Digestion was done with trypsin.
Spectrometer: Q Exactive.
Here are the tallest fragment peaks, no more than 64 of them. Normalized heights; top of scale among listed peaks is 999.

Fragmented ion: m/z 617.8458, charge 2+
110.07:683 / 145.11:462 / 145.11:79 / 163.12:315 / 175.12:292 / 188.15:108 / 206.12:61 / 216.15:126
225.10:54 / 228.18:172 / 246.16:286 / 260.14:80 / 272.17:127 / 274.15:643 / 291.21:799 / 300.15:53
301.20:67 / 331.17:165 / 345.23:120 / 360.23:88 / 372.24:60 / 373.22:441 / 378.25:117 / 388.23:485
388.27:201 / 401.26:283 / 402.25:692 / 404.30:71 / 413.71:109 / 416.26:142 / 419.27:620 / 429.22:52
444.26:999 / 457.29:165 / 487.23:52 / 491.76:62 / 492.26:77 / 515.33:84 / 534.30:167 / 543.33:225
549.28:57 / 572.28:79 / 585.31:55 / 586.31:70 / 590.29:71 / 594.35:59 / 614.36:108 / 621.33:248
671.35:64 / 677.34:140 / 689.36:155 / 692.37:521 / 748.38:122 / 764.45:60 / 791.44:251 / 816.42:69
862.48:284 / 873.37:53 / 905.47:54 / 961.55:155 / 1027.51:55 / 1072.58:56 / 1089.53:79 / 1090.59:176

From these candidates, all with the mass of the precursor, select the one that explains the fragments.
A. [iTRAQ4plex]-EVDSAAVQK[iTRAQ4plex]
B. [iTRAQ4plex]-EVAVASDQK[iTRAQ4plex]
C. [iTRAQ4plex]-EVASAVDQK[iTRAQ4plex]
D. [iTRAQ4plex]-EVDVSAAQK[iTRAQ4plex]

Answer: B
Matched b and y ion counts: 7 for A, 14 for B, 10 for C and 7 for D.

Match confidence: 0.99
Peak labels:
- 291.21: y(1)
- 419.27: y(2)
- 534.30: y(3)
- 621.33: y(4)
- 692.37: y(5)
- 791.44: y(6)
- 862.48: y(7)
- 961.55: y(8)
- 274.15: b(1)
- 373.22: b(2)
- 444.26: b(3)
- 543.33: b(4)
- 614.36: b(5)
- 816.42: b(7)
- 401.26: y(2)-H2O
- 402.25: y(2)-NH3
- 246.16: a(1)
- 345.23: a(2)
- 416.26: a(3)
- 515.33: a(4)
- 145.11: tag ion